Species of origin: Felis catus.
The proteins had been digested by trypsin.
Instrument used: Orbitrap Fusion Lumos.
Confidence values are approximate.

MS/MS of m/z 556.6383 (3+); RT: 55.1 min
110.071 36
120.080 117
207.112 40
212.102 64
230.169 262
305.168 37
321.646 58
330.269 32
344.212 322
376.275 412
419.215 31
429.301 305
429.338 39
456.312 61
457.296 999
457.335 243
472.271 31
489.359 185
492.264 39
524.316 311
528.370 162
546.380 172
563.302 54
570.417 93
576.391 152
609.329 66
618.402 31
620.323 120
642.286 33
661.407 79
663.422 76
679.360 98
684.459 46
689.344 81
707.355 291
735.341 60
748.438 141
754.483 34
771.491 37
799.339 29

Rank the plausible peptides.
(+229.16)-DFAGSPNSSSLK(+229.16)
Assignment confidence: near certain, 99%
Competing matches: none in contention

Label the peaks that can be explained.
y1 376.275
y2 489.359
y3 576.391
y4 663.422
b2 492.264
b3 563.302
b4 620.323
b5 707.355
y7-H2O^2 472.271
b5-H2O 689.344
a5 679.360
immonium F 120.080
intact tag 230.169

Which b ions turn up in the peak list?
b2, b3, b4 and b5.

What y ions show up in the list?
y1, y2, y3 and y4.

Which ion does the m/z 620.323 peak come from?
Ion b4 is the peak at m/z 620.323: the first 4 residues (DFAG), charge 1+.

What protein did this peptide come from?
Calpastatin (CAST, A0ABI7WUM1), residues 603 to 614.